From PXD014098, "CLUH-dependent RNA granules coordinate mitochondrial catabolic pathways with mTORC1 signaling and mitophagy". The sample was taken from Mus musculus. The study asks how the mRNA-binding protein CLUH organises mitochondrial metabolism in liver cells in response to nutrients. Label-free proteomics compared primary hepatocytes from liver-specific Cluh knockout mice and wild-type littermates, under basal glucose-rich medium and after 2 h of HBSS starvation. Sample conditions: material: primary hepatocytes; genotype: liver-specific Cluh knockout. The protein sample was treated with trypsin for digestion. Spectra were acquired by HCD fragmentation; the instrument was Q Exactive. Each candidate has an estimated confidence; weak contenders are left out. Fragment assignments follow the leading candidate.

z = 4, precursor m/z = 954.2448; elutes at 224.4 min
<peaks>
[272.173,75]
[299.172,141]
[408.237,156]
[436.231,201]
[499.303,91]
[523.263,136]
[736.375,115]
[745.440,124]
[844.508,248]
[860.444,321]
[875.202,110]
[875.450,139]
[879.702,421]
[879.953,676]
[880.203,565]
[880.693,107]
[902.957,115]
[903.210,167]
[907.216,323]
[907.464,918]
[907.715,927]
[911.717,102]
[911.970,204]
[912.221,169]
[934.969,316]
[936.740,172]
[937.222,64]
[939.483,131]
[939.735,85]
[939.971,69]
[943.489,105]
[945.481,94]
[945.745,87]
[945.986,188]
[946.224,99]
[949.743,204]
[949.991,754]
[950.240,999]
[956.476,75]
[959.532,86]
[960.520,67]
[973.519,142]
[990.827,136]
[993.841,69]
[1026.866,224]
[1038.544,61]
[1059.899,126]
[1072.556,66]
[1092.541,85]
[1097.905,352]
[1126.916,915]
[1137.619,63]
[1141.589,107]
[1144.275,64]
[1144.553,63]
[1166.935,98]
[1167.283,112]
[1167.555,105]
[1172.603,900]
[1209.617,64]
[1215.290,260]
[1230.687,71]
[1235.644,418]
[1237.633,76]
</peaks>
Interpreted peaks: 272.173 is y2, 299.172 is b3, 408.237 is a4, 436.231 is b4, 499.303 is y4, 523.263 is b5, 736.375 is b7, 745.440 is y6, 844.508 is y7, 860.444 is b22^3, 875.450 is y14-H2O^2, 879.702 is y29^4, 879.953 is y29^4+i, 880.203 is y29^4+2i, 911.717 is y30^4, 911.970 is y30^4+i, 912.221 is y30^4+2i, 934.969 is y15^2, 949.743 is prec-H2O^4, 949.991 is prec-NH3^4, 950.240 is prec-NH3^4+i, 959.532 is y8, 973.519 is b17^2, 990.827 is b25^3, 993.841 is y24^3, 1026.866 is y25^3, 1059.899 is y26^3, 1092.541 is y17^2, 1097.905 is y27^3, 1126.916 is y28^3, 1172.603 is y29^3, 1215.290 is y30^3, 1235.644 is y10
Possible identities:
- AVQHSNVVINLIGREWETRNFDFEDVFVNIPR (high)
Modifications: none | Molecular formula: C172H261N49O50 | Matched intensity: 67% | Backbone bonds with an ion: 15 of 31 | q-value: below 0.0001 | Taxon: Mus musculus | Precursor neutral mass: 3812.950 Da | Residues the ladder does not order: A1-V2, I9-E15, W16-E17, T18-D22, F23-E24, F27-V28, N29-I30, P31-R32